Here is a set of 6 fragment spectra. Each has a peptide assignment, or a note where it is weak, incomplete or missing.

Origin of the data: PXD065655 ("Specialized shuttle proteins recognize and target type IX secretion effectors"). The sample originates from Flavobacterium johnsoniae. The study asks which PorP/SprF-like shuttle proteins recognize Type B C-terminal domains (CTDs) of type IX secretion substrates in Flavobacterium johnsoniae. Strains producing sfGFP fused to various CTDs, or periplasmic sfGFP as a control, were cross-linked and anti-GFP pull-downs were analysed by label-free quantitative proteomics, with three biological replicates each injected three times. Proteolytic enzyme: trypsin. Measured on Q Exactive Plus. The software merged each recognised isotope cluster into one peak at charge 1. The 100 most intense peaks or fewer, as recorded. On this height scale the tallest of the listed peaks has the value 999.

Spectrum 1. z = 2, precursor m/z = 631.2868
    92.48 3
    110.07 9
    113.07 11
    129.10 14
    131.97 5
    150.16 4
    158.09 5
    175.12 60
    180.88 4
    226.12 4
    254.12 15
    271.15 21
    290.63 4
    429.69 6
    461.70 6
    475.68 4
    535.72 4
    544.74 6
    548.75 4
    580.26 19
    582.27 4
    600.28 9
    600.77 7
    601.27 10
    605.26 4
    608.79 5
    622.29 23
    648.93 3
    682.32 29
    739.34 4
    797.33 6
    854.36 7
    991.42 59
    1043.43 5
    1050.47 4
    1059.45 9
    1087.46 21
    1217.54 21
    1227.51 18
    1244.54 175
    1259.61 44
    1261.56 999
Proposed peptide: NRHD(cam)YNTER - unlikely; else NRH(cam)DYNTER - unlikely
The peaks do not settle the modification site.
Matched peaks for the leading candidate: 175.12 = y1, 682.32 = y5, 854.36 = y6, 991.42 = y7, 271.15 = b2, 580.26 = b4, 290.63 = b4^2+, 1087.46 = b8, 158.09 = y1-17, 254.12 = b2-17, 1059.45 = a8, 1261.56 = precursor, 110.07 = imm(H)

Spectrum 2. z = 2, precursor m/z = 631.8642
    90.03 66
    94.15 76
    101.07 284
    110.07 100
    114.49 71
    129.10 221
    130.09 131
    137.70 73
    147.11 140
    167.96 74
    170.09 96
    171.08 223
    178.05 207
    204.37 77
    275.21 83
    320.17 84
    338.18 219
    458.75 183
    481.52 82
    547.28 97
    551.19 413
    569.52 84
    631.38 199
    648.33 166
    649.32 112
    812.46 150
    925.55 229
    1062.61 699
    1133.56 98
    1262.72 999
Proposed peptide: ISHLTE(cam)HLKK - possible; else ISHLTEH(cam)LKK - unlikely
The peaks do not settle the modification site.
Matched peaks for the leading candidate: 147.11 = y1, 275.21 = y2, 812.46 = y6, 925.55 = y7, 1062.61 = y8, 338.18 = b3, 129.10 = y1-18, 130.09 = y1-17, 320.17 = b3-18, 1262.72 = precursor, 110.07 = imm(H)

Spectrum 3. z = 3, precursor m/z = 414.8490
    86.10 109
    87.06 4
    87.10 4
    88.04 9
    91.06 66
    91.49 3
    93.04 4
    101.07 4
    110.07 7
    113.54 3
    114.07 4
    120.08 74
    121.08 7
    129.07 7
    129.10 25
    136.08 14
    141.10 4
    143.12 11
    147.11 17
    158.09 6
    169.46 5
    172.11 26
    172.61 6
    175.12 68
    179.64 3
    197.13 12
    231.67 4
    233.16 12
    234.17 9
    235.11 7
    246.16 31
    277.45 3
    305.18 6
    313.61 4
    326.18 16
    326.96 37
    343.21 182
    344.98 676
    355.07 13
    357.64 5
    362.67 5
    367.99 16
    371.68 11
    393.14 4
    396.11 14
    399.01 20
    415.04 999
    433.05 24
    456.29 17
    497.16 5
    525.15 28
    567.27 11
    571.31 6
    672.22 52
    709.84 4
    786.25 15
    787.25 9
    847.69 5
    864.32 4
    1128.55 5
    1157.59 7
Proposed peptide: AGDQEFDLPAR + an aluminium ion in place of three protons (+23.958 Da) (site open) - probable
Matched peaks: 175.12 = y1, 246.16 = y2, 343.21 = y3, 172.11 = y3^2+, 456.29 = y4, 571.31 = y5, 129.07 = b2, 396.11 = b4, 525.15 = b5, 672.22 = b6, 158.09 = y1-17, 326.18 = y3-17, 101.07 = a2, 497.16 = a5, 86.10 = imm(L/I), 88.04 = imm(D), 120.08 = imm(F), 87.10 = imm(L/I) isotope, 121.08 = imm(F) isotope, 172.61 = y3^2+ isotope

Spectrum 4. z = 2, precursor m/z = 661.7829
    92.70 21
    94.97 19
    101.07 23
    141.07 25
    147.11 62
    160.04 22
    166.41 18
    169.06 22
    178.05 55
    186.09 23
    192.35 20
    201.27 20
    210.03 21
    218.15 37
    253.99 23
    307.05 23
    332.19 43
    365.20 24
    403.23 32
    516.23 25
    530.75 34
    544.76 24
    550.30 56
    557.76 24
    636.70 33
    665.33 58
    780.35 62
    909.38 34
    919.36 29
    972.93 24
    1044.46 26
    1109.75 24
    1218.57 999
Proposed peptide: ANNNEDN(deam)FANAK - confident
Matched peaks: 147.11 = y1, 218.15 = y2, 332.19 = y3, 403.23 = y4, 550.30 = y5, 665.33 = y6, 780.35 = y7, 909.38 = y8, 186.09 = b2, 169.06 = b2-17

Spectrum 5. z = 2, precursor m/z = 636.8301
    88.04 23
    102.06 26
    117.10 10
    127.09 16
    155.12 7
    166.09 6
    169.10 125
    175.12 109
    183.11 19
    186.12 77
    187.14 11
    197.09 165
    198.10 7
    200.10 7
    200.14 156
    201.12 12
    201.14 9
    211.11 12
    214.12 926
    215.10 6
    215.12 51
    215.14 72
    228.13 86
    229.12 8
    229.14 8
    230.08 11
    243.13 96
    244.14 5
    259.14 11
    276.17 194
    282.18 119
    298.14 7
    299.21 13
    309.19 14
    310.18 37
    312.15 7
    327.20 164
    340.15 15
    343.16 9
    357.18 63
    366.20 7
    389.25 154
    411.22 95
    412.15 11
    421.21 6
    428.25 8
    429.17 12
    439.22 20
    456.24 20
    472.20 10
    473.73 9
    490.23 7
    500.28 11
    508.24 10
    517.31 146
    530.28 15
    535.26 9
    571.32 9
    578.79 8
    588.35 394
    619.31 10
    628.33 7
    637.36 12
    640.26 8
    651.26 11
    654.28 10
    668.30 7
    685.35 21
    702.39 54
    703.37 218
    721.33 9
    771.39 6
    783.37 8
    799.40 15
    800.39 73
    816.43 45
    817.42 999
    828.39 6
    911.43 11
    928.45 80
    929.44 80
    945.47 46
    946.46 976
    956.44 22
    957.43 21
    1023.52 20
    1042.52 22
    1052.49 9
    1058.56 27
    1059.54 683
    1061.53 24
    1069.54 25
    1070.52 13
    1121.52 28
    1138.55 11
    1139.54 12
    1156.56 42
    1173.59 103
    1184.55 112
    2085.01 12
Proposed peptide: VNLENN(deam)AQITR - probable; else VNLEN(deam)NAQITR - unlikely
The peaks do not settle the modification site.
Matched peaks for the leading candidate: 175.12 = y1, 276.17 = y2, 389.25 = y3, 517.31 = y4, 588.35 = y5, 703.37 = y6, 817.42 = y7, 946.46 = y8, 473.73 = y8^2+, 1059.54 = y9, 530.28 = y9^2+, 1173.59 = y10, 214.12 = b2, 327.20 = b3, 456.24 = b4, 259.14 = y2-17, 500.28 = y4-17, 571.32 = y5-17, 799.40 = y7-18, 800.39 = y7-17, 928.45 = y8-18, 929.44 = y8-17, 1042.52 = y9-17, 1156.56 = y10-17, 578.79 = y10-17^2+, 197.09 = b2-17, 309.19 = b3-18, 310.18 = b3-17, 439.22 = b4-17, 186.12 = a2, 299.21 = a3, 428.25 = a4, 187.14 = internal IT-28, 200.10 = internal AQ, 200.14 = internal NL-28, 215.14 = internal IT, 228.13 = internal NL, 230.08 = internal NN(deam), 243.13 = internal LE, 357.18 = internal NLE, 429.17 = internal NN(deam)AQ, 472.20 = internal LENN(deam), 102.06 = imm(E), 198.10 = b2-17 isotope, 201.14 = internal NL-28 isotope, 215.12 = b2 isotope, 229.14 = internal NL isotope, 244.14 = internal LE isotope

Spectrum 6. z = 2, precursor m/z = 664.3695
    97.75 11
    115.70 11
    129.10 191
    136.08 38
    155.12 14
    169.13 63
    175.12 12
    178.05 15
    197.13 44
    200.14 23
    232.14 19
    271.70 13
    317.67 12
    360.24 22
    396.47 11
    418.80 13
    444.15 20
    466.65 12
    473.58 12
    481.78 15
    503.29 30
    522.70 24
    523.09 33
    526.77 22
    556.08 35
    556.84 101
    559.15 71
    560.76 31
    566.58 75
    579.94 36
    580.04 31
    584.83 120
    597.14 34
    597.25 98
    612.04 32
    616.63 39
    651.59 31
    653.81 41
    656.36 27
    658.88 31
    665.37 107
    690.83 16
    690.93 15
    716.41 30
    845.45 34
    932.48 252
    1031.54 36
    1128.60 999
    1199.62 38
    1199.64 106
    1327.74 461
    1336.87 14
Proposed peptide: KAPVSENELK(cam)R - possible; else KAPVSENE(cam)LKR - unlikely
The peaks do not settle the modification site.
Matched peaks for the leading candidate: 175.12 = y1, 360.24 = y2, 716.41 = y5, 845.45 = y6, 932.48 = y7, 1031.54 = y8, 1128.60 = y9, 1199.64 = y10, 200.14 = b2, 1327.74 = precursor, 169.13 = internal PV-28, 197.13 = internal PV